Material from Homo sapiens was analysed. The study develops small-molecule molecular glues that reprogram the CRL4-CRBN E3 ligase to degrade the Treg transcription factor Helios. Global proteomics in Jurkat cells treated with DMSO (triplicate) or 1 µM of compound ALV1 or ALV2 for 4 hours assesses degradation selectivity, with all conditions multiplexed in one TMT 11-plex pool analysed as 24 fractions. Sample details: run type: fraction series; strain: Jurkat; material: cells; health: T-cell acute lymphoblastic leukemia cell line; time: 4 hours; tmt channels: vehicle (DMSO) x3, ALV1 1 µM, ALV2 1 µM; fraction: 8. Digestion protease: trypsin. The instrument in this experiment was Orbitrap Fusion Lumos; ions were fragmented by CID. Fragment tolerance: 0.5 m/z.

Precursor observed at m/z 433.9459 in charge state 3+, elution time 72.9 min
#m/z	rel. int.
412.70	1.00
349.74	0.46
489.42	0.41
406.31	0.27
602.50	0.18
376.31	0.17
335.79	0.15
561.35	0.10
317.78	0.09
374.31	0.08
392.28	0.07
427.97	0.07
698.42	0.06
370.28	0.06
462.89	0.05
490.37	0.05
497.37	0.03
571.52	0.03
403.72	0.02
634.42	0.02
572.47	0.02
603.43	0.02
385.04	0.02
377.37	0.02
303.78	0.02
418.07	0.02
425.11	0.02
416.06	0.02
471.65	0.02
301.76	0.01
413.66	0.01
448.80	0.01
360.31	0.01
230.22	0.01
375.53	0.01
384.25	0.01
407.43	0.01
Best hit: [+229.1629]-MVTHILK[+229.1629] - 80%; or [+229.1629]-MHSLLIK[+229.1629] - 15%
The fragments do not clearly separate these candidates.
Neutral mass: 1298.816 Da
Ion assignments for the first candidate: 349.74 b4(2+), 370.28 y4(2+), 376.31 y1, 377.37 y1 13C, 406.31 b5(2+), 427.97 p-18(3+), 462.89 b6(2+), 489.42 y2, 490.37 y2 13C, 561.35 b3, 602.50 y3, 603.43 y3 13C, 698.42 b4